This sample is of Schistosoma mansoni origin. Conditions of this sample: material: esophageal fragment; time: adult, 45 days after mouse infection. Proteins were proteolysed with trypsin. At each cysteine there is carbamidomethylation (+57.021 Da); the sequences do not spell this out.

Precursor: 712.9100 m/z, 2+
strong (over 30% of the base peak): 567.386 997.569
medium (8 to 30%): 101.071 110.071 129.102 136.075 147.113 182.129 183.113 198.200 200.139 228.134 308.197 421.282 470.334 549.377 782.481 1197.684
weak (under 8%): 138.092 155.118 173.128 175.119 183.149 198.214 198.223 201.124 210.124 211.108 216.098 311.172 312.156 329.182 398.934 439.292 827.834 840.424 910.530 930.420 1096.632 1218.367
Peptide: QVTVSQSQPPLLK [firm]
Calculated monoisotopic mass: 1423.8035 Da
Mass error: +1.4 ppm
Source protein: Trichohyalin (A0A5K4FGZ9)
Species: Schistosoma mansoni
Order taken from the database: Q1-V2, S7-Q8, P10-L12
Peaks accounted for: 101.071 = a1+, 129.102 = y1-H2O+, 147.113 = y1+, 173.128 = int VT-CO, 183.113 = int VT-H2O, 200.139 = a2+, 201.124 = int VT, 210.124 = b2-H2O+, 211.108 = b2-NH3+, 216.098 = int SQ, 228.134 = b2+, 308.197 = int PPL, 311.172 = b3-H2O+, 312.156 = b3-NH3+, 329.182 = b3+, 421.282 = int PPLL, 470.334 = y4+, 567.386 = y5+, 782.481 = y7+, 840.424 = b8-H2O+, 910.530 = y8+, 997.569 = y9+, 1096.632 = y10+, 1197.684 = y11+